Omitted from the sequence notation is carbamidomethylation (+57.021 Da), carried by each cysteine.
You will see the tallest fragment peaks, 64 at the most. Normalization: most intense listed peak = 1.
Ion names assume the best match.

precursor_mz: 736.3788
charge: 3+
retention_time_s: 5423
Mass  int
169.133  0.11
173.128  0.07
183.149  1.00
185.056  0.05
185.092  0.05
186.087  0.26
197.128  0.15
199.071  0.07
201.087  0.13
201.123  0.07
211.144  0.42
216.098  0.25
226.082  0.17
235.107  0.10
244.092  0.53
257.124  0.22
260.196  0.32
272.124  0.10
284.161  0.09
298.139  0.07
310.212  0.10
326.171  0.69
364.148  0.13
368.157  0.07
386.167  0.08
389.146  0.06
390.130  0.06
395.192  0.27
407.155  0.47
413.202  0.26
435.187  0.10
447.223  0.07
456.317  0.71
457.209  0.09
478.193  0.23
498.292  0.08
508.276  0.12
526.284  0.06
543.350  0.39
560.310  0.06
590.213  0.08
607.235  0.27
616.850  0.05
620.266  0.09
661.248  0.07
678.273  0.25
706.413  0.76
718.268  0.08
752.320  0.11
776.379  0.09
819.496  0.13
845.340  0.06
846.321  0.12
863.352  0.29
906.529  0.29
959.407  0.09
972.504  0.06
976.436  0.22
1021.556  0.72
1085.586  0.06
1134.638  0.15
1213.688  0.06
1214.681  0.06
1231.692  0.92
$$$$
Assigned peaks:
y(2): 260.20
y(4): 456.32
y(5): 543.35
y(6): 706.41
y(7): 819.50
y(8): 906.53
y(9): 1021.56
y(10): 1134.64
y(11): 1231.69
b(2): 244.09
b(3): 407.16
b(4): 478.19
b(5): 607.24
b(6): 678.27
b(8): 863.35
b(9): 976.44
y(11)-H2O: 1213.69
b(2)-H2O: 226.08
b(3)-H2O: 389.15
b(3)-NH3: 390.13
b(5)-NH3: 590.21
b(6)-NH3: 661.25
b(7)-NH3: 718.27
b(8)-H2O: 845.34
b(8)-NH3: 846.32
b(9)-NH3: 959.41
a(2): 216.10
int. PV-CO: 169.13
int. SI-CO: 173.13
int. IP-CO: 183.15
int. SP: 185.09
int. GQ: 186.09
int. PV: 197.13
int. AE: 201.09
int. SI: 201.12
int. IP: 211.14
int. YA: 235.11
int. AGQ: 257.12
int. AEA: 272.12
int. SPV: 284.16
int. PVL: 310.21
int. PID: 326.17
int. EYA: 364.15
int. EAGQ: 386.17
int. PIDS: 413.20
int. YAEA: 435.19
int. YSPV: 447.22
int. PIDSI: 526.28
y(11)-H2O isotope: 1214.68
Peptide call: NEYAEAGQIPIDSIYSPVLK 99%
Calculated mass: 2206.1158 Da
Mass error: -0.5 ppm
Matched intensity: 90%
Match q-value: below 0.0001
Precursor neutral mass: 2206.115 Da

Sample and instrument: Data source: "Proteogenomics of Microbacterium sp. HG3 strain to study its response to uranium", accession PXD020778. Sampled organism(s): Microbacterium sp. The sample was digested using trypsin. Mass spectrometer: Q Exactive HF.